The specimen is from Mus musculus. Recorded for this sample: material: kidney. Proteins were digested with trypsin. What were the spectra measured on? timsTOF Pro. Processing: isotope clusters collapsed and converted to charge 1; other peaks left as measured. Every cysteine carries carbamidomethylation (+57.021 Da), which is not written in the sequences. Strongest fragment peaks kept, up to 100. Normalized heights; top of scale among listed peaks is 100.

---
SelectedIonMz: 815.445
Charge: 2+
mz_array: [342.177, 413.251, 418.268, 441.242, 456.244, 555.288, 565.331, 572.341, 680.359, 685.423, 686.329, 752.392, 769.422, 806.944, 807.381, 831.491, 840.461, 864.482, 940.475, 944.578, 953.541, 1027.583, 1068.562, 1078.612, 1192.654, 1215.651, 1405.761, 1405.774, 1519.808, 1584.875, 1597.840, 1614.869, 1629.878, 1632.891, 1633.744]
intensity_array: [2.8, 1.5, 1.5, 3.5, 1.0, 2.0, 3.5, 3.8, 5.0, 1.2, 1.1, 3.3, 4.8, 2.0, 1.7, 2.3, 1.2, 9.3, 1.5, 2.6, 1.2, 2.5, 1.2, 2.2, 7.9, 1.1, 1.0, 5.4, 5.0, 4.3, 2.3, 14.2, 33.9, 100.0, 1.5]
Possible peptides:
* LGGVEFNIDLPNKK[+86.0368] (less likely, 25%)
* LGGVEFNIDLPNK[+86.0368]K (less likely, 15%)
* other (about even, 60%)
Measured neutral mass: 1628.875 Da
Interpreted peaks (top candidate):
| m/z | ion |
|---|---|
| 1629.88 | precursor |
| 572.34 | y4 |
| 1027.58 | y8 |
| 806.94 | precursor-NH3(2+) |
| 685.42 | y5 |
| 456.24 | b5 |